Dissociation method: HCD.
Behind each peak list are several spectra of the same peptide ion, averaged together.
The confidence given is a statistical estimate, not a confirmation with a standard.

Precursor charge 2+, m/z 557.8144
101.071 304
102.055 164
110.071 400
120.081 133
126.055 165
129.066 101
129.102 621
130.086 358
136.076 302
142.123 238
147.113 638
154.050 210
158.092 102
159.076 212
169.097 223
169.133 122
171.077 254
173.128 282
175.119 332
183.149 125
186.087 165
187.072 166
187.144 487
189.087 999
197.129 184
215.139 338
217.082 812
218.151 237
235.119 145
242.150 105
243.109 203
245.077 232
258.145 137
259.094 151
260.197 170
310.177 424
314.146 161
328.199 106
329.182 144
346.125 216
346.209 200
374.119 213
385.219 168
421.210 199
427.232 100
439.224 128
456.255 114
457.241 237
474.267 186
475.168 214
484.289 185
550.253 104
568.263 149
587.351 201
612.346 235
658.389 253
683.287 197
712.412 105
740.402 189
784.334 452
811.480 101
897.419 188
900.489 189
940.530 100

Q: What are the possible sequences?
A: LTGGQALQQAK, 0.99

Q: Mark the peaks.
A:
m/z 101.071: Q immonium
m/z 129.102: y(1)-H2O
m/z 130.086: y(1)-NH3
m/z 147.113: y(1)
m/z 187.144: a(2)
m/z 197.129: b(2)-H2O
m/z 215.139: b(2)
m/z 218.151: y(2)
m/z 243.109: internal GGQ
m/z 314.146: internal GGQA
m/z 328.199: y(3)-H2O
m/z 329.182: b(4)
m/z 346.209: y(3)
m/z 456.255: y(4)-H2O
m/z 457.241: b(5)
m/z 474.267: y(4)
m/z 587.351: y(5)
m/z 658.389: y(6)
m/z 900.489: y(9)

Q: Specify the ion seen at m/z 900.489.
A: The ion y(9) gives the peak at m/z 900.489; it corresponds to the last 9 residues (GGQALQQAK), charge 1+.

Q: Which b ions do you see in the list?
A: b2, b4 and b5.